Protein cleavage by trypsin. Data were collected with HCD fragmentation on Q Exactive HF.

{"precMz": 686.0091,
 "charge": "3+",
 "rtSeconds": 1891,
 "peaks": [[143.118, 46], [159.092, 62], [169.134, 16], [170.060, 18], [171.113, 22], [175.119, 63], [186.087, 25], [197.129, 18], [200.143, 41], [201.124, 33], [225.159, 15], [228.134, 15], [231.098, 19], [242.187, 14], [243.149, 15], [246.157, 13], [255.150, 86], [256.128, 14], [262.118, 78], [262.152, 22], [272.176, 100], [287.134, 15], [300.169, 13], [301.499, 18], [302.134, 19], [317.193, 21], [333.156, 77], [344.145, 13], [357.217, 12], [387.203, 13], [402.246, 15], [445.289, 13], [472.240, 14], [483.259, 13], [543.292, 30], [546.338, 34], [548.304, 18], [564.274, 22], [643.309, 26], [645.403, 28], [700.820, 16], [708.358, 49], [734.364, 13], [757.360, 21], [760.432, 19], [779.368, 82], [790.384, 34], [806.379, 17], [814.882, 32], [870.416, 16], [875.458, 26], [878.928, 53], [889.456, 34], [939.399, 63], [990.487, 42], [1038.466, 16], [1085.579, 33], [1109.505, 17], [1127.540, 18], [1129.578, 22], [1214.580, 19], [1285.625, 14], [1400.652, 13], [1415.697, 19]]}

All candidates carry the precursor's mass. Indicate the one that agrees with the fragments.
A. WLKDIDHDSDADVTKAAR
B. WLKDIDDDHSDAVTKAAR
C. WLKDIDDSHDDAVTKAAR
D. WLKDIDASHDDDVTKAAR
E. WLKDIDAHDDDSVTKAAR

D = WLKDIDASHDDDVTKAAR. How many b and y ions match? 18 for A, 17 for B, 17 for C, 23 for D and 18 for E.

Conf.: 99%
Marked peaks: 159.092 = imm. W, 175.119 = y1, 246.157 = y2, 272.176 = a2, 300.169 = b2, 317.193 = y3, 344.145 = DID internal, 357.217 = LKD internal, 445.289 = y4, 472.240 = KDID internal, 543.292 = b4, 546.338 = y5, 564.274 = y10 2+, 643.309 = y12 2+, 645.403 = y6, 700.820 = y13 2+, 757.360 = y14 2+, 760.432 = y7, 806.379 = b14 2+, 814.882 = y15 2+, 870.416 = b15 2+, 875.458 = y8, 878.928 = y16 2+, 990.487 = y9, 1127.540 = y10, 1214.580 = y11, 1285.625 = y12, 1400.652 = y13